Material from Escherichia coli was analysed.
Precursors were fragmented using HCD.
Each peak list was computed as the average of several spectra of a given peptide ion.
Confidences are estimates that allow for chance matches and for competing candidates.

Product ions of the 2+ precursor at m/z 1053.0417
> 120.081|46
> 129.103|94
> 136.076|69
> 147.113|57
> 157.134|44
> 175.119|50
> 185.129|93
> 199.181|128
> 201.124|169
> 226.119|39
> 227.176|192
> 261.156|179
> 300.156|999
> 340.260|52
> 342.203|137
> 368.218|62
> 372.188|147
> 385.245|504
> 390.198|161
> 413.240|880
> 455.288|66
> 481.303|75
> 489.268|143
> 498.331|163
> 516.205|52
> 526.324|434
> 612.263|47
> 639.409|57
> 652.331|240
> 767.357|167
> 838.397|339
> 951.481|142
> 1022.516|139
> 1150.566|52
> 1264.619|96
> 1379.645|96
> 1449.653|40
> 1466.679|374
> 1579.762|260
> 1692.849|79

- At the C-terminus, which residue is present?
  It is lysine (K).

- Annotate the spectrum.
  y1-H2O (129.10), Y immonium (136.08), y1 (147.11), a2 (157.13), b2 (185.13), internal II-CO (199.18), internal IS (201.12), internal II (227.18), y2 (261.16), b3 (300.16), internal III (340.26), internal DII (342.20), y3-H2O (372.19), a4 (385.25), y3 (390.20), b4 (413.24), internal DIII (455.29), y4 (489.27), a5 (498.33), b5 (526.32), b6 (639.41), y5 (652.33), y6 (767.36), y7 (838.40), y8 (951.48), y9 (1022.52), y10 (1150.57), y11 (1264.62), y12 (1379.65), y13-NH3 (1449.65), y13 (1466.68), y14 (1579.76), y15 (1692.85)

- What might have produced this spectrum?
  - IADIIISDNQAIADYVENK [secure]

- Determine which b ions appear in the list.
  b2, b3, b4, b5 and b6.

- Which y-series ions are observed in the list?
  y1, y2, y3, y4, y5, y6, y7, y8, y9, y10, y11, y12, y13, y14 and y15.

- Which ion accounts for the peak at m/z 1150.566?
  The signal at m/z 1150.566 is annotated y10: the last 10 residues (QAIADYVENK), charge 1+.